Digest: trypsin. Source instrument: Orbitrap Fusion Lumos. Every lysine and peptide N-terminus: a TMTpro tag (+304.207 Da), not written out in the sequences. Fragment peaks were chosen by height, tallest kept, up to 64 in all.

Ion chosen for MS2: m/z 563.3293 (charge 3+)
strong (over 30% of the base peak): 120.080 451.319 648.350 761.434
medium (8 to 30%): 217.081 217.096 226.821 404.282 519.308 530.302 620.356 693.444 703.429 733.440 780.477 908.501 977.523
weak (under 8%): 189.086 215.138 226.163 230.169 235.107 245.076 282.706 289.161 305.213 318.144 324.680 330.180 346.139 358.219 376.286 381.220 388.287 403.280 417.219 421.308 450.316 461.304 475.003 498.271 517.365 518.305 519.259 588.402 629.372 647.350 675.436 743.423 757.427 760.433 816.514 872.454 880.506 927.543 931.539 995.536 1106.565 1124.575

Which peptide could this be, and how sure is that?
  VDELFSELK: 0.99

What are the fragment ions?
451.319: y1, 226.163: y1^2, 282.706: y2^2, 693.444: y3, 780.477: y4, 927.543: y5, 404.282: b1, 519.308: b2, 648.350: b3, 761.434: b4, 908.501: b5, 995.536: b6, 1124.575: b7, 675.436: y3-H2O, 743.423: b4-H2O, 977.523: b6-H2O, 1106.565: b7-H2O, 376.286: a1, 620.356: a3, 733.440: a4, 880.506: a5, 189.086: int(SE-CO), 217.081: int(SE), 217.096: int(FS-H2O), 235.107: int(FS), 245.076: int(DE), 120.080: immonium F, 305.213: intact tag

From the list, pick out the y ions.
y1, y2, y3, y4 and y5.

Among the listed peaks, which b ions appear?
b1, b2, b3, b4, b5, b6 and b7.

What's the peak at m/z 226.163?
m/z: 226.163 | Ion: y1^2 | Description: the last residue (K), charge 2+